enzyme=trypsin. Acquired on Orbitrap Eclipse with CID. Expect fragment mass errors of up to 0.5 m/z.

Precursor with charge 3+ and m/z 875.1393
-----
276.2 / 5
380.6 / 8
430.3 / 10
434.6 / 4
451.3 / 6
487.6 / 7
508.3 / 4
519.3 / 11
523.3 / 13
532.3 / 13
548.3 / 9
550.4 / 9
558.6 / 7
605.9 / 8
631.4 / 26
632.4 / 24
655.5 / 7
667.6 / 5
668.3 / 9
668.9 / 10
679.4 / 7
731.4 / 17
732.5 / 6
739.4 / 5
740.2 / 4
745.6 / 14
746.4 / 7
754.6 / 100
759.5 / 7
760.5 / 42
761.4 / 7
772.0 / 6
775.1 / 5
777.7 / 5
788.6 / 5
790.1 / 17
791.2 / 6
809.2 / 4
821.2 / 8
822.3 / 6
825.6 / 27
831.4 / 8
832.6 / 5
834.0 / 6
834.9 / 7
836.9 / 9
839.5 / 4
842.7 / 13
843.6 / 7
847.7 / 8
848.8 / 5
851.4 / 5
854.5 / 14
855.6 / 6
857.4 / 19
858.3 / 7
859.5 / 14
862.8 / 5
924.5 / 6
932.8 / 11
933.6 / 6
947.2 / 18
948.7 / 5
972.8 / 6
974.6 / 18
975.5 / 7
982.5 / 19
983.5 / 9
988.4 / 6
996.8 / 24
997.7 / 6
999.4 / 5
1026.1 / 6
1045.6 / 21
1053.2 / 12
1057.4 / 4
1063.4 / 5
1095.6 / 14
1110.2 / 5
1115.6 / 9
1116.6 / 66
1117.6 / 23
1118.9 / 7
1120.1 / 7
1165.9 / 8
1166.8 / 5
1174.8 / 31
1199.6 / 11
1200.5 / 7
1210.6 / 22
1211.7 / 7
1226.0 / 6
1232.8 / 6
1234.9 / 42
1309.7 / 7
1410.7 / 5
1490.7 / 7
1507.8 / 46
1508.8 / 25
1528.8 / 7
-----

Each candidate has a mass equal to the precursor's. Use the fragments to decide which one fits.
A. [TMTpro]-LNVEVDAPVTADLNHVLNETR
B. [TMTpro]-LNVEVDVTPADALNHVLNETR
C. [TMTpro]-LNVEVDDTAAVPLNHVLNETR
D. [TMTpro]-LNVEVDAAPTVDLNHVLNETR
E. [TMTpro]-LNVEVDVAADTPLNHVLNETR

D
b and y ions that find a matching peak: 25 for A, 22 for B, 21 for C, 31 for D and 22 for E.

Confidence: almost certain
Marked peaks: y13++ 754.6, b8 1116.6, y13 1507.8, b4 760.5, b19++ 1174.8, y15++ 825.6, b3 631.4, y13 isotope 1508.8, b16++ 996.8, y5 632.4, b8 isotope 1117.6, y10 1210.6, b7 1045.6, y8 982.5, b6 974.6, b15++ 947.2, y14++ 790.1, y6 731.4, b5 859.5, y9 1095.6, y13-H2O++ 745.6, b2 532.3, b7++ 523.3, b17++ 1053.2, y4 519.3, y17++ 932.8, b5++ 430.3, y8 isotope 983.5, y9++ 548.3, y10++ 605.9, b4 isotope 761.4, y10 isotope 1211.7, b6 isotope 975.5, b12 1528.8, y11++ 655.5, y11 1309.7, y2 276.2, b18++ 1110.2, y12 1410.7